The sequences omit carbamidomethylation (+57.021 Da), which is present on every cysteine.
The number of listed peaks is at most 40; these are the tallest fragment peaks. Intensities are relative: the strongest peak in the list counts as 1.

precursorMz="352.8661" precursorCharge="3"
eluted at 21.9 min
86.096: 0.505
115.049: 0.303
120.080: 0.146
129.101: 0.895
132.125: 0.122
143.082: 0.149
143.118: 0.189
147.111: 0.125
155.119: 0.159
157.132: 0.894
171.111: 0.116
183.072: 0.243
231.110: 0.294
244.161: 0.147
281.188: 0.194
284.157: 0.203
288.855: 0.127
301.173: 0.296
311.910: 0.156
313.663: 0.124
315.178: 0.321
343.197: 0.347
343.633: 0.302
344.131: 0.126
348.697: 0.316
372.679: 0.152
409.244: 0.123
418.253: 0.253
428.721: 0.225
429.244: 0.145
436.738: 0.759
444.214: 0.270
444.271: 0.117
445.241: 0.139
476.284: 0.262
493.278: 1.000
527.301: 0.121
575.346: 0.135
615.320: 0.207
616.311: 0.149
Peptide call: ALKEWGQPK [weak]; AIKEWGQPK [weak]
The sequence fits with Ile and with Leu.
Measured neutral mass: 1055.576 Da
What each peak is, taking the likeliest candidate: y1 = 147.111; y2 = 244.161; y4 = 429.244; y5 = 615.320; y6^2 = 372.679; y7^2 = 436.738; y8^2 = 493.278; y1-H2O = 129.101; a2 = 157.132; immonium L/I = 86.096

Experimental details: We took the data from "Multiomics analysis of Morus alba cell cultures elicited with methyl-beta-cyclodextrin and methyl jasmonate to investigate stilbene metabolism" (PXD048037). Sample: Morus alba. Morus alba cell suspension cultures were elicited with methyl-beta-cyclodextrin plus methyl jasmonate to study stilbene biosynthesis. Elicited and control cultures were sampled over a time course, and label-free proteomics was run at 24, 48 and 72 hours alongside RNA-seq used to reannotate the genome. Sample conditions: material: suspension culture cells; extract: total protein, phenol extraction, tryptic digest; time: 72 h. The sample was digested using trypsin. Instrument: 6550 iFunnel Q-TOF LC/MS, CID.